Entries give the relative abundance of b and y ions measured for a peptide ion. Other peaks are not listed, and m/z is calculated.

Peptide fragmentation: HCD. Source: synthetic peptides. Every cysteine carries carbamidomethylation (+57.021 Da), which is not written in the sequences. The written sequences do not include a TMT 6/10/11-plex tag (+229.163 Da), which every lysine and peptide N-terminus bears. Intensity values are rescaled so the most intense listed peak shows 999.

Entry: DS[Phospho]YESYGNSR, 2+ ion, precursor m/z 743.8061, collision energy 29
	[175.119]=300 [y1]
	[262.151]=180 [y2]
	[345.197]=999 [b1]
	[376.194]=60 [y3]
	[433.215]=230 [y4]
	[512.195]=410 [b2]
	[596.279]=250 [y5]
	[683.311]=679 [y6]
	[804.301]=290 [b4]
	[812.353]=220 [y7]
	[891.333]=50 [b5]
	[975.417]=749 [y8]
	[1054.397]=40 [b6]
	[1111.418]=40 [b7]
	[1142.415]=200 [y9]
	[1225.461]=50 [b8]
	[1312.493]=40 [b9]

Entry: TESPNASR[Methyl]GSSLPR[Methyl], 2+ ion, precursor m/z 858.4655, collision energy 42
	[189.135]=949 [y1]
	[286.187]=519 [y2]
	[331.218]=579 [b1]
	[460.260]=999 [b2]
	[486.303]=100 [y4]
	[547.292]=879 [b3]
	[573.336]=110 [y5]
	[585.323]=240 [y11²⁺]
	[628.839]=490 [y12²⁺]
	[630.357]=430 [y6]
	[644.345]=110 [b4]
	[659.333]=180 [b11²⁺]
	[693.360]=110 [y13²⁺]
	[715.875]=150 [b12²⁺]
	[758.388]=430 [b5]
	[764.402]=110 [b13²⁺]
	[829.425]=440 [b6]
	[916.457]=360 [b7]
	[1086.574]=140 [b8]

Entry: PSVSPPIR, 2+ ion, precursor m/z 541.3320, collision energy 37
	[175.119]=809 [y1]
	[288.203]=50 [y2]
	[385.256]=40 [y3]
	[414.255]=160 [b2]
	[482.309]=290 [y4]
	[513.323]=340 [b3]
	[569.341]=200 [y5]
	[600.355]=999 [b4]
	[668.409]=100 [y6]
	[697.408]=50 [b5]
	[755.441]=190 [y7]
	[907.545]=330 [b7]

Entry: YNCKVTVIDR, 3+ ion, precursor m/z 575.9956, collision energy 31
	[175.119]=629 [y1]
	[290.146]=20 [y2]
	[393.234]=40 [b1]
	[403.230]=40 [y3]
	[502.298]=10 [y4]
	[507.276]=20 [b2]
	[512.786]=90 [b4²⁺]
	[530.340]=10 [y7²⁺]
	[562.320]=150 [b5²⁺]
	[603.346]=50 [y5]
	[610.355]=40 [y8²⁺]
	[612.844]=150 [b6²⁺]
	[662.378]=210 [b7²⁺]
	[667.377]=100 [y9²⁺]
	[702.414]=30 [y6]
	[718.920]=100 [b8²⁺]
	[776.434]=999 [b9²⁺]

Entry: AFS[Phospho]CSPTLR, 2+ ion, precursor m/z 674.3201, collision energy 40
	[175.119]=999 [y1]
	[288.203]=100 [y2]
	[301.207]=490 [b1]
	[389.251]=20 [y3]
	[448.276]=160 [b2]
	[486.303]=220 [y4]
	[573.336]=80 [y5]
	[733.366]=100 [y6]